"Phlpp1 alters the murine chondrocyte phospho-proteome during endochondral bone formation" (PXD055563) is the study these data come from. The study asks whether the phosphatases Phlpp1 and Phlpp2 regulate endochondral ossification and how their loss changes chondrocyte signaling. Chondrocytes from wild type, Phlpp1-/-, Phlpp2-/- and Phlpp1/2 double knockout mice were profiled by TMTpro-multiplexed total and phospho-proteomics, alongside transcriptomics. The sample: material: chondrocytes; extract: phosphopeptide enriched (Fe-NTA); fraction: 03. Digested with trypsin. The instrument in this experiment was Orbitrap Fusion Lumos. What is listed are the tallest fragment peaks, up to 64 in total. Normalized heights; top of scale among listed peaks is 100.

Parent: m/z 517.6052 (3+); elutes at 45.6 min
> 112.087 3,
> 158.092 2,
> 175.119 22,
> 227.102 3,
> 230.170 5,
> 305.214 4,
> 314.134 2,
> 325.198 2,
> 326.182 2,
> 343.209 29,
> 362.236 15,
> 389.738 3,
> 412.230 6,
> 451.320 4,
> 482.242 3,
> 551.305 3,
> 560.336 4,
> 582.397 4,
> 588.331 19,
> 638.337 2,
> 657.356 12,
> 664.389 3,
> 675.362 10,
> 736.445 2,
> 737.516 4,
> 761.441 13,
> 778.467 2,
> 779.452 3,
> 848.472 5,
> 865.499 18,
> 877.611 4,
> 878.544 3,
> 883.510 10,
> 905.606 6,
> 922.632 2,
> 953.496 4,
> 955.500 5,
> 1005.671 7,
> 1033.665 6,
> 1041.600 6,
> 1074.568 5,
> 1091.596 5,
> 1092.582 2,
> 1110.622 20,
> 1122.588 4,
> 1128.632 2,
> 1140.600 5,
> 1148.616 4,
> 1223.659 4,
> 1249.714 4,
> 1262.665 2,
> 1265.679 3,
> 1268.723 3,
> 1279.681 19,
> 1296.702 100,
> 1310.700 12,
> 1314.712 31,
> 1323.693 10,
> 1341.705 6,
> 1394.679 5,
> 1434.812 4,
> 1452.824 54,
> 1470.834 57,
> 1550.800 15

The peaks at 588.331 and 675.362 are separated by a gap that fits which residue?
Observed difference: 87.031. Matching residue: serine (S). Residue mass: 87.032.

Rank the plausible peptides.
[+304.2071]-GPESPLRS[+79.9663]PAR (prob. 0.99)

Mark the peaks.
imm(R-NH3) 112.087, y(1)-NH3 158.092, y(1) 175.119, intact tag 305.214, int PES 314.134, y(3)-H2O 325.198, y(3)-NH3 326.182, y(3) 343.209, b(1) 362.236, y(7)-H3PO4++ 389.738, y(4)-H3PO4 412.230, y(8)++ 482.242, a(3) 560.336, b(3) 588.331, b(4)-H2O 657.356, b(4) 675.362, y(7)-H3PO4 778.467, y(8)-H3PO4 865.499, b(7) 1041.600, y(10)-H3PO4 1091.596, b(8)-H3PO4 1110.622, prec 1550.800